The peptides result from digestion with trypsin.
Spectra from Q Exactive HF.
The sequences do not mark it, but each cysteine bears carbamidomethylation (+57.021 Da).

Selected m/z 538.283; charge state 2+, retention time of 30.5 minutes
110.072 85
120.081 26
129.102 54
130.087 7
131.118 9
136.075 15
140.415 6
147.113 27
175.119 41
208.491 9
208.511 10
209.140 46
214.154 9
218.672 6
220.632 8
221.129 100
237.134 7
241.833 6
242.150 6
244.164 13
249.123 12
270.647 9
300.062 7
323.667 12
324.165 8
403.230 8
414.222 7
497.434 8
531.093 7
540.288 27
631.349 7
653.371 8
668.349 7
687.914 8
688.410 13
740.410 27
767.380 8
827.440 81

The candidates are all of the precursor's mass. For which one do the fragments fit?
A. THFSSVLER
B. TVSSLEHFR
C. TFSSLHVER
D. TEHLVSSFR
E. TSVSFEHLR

It's C: TFSSLHVER.

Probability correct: 0.99
Ion assignments: y1 175.12, y3 403.23, y4 540.29, y4++ 270.65, y5 653.37, y6 740.41, y7 827.44, y7++ 414.22, b2 249.12, a2 221.13, internal HV-CO 209.14, internal HV 237.13, imm. H 110.07, imm. F 120.08